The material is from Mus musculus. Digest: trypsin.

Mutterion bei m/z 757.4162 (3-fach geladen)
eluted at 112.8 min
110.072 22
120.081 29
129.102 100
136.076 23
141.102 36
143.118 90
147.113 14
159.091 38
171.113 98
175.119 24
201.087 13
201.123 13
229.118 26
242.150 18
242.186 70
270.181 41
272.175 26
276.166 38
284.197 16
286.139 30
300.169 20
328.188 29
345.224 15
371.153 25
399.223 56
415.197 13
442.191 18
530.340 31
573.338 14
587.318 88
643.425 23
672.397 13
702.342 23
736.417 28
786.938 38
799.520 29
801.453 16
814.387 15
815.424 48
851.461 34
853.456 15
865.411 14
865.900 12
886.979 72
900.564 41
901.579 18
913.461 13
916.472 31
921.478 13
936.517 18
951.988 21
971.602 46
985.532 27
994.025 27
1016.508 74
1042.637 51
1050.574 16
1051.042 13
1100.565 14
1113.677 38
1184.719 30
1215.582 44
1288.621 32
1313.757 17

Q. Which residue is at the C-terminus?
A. The residue is lysine (K).

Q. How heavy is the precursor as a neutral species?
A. With 1.00728 as the proton mass, (m/z − 1.00728) × 3 = 2269.227 Da.

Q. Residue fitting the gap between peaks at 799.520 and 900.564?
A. Gap of 101.044 observed, consistent with residue mass 101.048 for threonine (T).

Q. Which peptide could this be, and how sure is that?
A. AVLDVAETGTEAAAATGVIGGIRK
Probability correct: 99%

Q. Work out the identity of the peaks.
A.
y1-H2O 129.10
a2 143.12
y1 147.11
b2 171.11
internal AE 201.09
internal LD-CO 201.12
internal LD 229.12
internal GVI 270.18
b3 284.20
internal DVA 286.14
internal VLD 328.19
b4 399.22
y5 530.34
y6 643.43
y16++ 736.42
y17++ 786.94
y8 799.52
y18++ 851.46
y19++ 886.98
y9 900.56
y20++ 936.52
y10 971.60
y21++ 994.03
y11 1042.64
y22++ 1050.57
y12 1113.68
y13 1184.72
y14 1313.76

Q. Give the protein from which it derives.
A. Serine protease inhibitor A3K (Serpina3k, P07759), residues 361 to 384.

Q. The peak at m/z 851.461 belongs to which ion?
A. The signal at m/z 851.461 is annotated y18++: the last 18 residues (ETGTEAAAATGVIGGIRK), charge 2+.

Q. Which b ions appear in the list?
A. b2, b3 and b4.

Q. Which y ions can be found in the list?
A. y1, y5, y6, y8, y9, y10, y11, y12, y13, y14, y16, y17, y18, y19, y20, y21 and y22.